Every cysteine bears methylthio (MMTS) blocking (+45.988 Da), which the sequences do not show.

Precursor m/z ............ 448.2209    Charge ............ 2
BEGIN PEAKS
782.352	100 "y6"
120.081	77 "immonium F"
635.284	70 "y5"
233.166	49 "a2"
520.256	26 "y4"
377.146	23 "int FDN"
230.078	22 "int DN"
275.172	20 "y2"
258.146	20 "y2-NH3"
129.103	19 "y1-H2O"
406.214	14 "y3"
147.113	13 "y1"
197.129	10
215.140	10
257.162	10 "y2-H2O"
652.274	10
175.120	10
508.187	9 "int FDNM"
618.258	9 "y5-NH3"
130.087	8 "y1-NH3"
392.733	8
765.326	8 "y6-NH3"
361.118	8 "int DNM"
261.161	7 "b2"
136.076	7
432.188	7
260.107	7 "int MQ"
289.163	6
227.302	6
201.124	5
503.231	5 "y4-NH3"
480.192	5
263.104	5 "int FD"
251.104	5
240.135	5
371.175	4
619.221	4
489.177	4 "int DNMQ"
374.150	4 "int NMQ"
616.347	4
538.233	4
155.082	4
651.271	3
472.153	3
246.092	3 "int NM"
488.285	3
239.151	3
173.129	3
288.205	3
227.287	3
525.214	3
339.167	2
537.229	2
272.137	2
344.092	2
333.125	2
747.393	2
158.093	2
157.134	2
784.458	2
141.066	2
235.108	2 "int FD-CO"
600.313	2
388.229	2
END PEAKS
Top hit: IFDNMQK
Estimated confidence: 0.99
Calculated mass: 894.4269 Da; Stretches of unproven order: none

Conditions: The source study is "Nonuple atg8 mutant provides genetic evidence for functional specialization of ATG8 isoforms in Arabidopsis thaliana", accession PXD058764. Sample: Arabidopsis thaliana. Digestion of the proteins employed trypsin. Note that the data were acquired on Orbitrap Exploris 480 with HCD fragmentation.